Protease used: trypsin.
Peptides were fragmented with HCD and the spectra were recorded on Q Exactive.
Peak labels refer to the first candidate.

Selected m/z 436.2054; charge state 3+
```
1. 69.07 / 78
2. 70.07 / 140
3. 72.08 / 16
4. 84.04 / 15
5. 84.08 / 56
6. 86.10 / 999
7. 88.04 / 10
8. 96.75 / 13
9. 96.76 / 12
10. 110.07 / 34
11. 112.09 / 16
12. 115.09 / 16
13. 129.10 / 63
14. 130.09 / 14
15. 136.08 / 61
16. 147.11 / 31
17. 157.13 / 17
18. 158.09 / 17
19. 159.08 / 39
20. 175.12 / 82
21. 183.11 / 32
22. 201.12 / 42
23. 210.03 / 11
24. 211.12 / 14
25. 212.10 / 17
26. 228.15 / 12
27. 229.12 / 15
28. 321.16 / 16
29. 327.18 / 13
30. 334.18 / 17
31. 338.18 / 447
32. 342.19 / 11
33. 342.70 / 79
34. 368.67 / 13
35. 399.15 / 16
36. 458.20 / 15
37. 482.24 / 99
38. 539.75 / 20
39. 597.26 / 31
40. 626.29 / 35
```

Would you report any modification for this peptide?
None to report.

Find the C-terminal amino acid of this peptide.
Residue: arginine (R).

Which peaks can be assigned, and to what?
70.07 -> immonium P | 84.04 -> immonium E-H2O | 86.10 -> immonium L/I | 88.04 -> immonium D | 112.09 -> immonium R-NH3 | 136.08 -> immonium Y | 158.09 -> y1-NH3 | 175.12 -> y1 | 201.12 -> a2 | 228.15 -> internal AR | 229.12 -> b2 | 321.16 -> y2-NH3 | 338.18 -> y2 | 368.67 -> y6++ | 399.15 -> internal PGED | 458.20 -> internal DDAR | 482.24 -> y8++ | 539.75 -> y9++ | 597.26 -> y10++

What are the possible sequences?
IDDARPGEDYR - 0.99

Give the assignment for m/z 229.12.
At m/z 229.12 the ion is b2, which denotes the first 2 residues (ID), charge 1+.

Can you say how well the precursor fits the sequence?
Calculated m/z 436.2056 implies an error of -0.4 ppm.

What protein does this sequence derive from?
K Homology domain-containing protein (TRIADDRAFT_30852, B3S810, Trichoplax adhaerens), residues 57 to 67.